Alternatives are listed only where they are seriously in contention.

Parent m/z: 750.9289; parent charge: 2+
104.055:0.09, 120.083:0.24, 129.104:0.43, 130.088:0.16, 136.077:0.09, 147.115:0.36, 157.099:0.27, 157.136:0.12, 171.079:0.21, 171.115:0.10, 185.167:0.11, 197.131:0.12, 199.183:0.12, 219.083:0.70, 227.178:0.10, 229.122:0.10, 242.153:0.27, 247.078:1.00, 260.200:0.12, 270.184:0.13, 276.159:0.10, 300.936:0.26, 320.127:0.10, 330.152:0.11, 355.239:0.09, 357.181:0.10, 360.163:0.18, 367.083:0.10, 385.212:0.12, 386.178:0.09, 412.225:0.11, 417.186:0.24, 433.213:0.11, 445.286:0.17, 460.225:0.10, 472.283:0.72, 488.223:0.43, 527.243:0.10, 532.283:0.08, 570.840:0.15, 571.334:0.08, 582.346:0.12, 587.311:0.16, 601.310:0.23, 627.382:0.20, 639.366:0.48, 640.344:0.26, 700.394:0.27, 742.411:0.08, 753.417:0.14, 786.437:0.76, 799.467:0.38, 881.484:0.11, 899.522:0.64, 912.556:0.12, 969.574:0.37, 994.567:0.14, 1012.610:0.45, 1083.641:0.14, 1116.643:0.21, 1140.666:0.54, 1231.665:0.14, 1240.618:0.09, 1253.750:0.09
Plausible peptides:
* GVLDFGLVIDPVEK (very high, 99%)
Mods: none
Elemental formula: C70H113N15O21
Monoisotopic mass: 1499.8235 Da
Precursor mass error: +13.1 ppm
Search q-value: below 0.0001
Order taken from the database: G1-V2, P11-V12
Fragment matches:
ion	m/z
y4	472.283
a2	129.104
y7	799.467
y9	969.574
y1	147.115
y6	700.394
b2	157.099
imm(F)	120.083
y10	1116.643
y1-NH3	130.088
y5	587.311
y11	1231.665
b3	270.184
y8	912.556
b4	385.212
internal LDFG	433.213
internal DFG	320.127
y2	276.159
b5	532.283
precursor-NH3++	742.411

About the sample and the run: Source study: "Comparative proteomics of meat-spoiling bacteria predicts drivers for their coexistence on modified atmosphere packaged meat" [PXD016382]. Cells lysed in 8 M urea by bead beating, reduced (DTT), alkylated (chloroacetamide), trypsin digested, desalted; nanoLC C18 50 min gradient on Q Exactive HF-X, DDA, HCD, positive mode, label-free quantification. Recorded for this sample: material: bacterial cells; medium: meat simulation medium; time: exponential growth phase. enzyme=trypsin. Fragmentation by HCD; spectra measured on Q Exactive HF-X.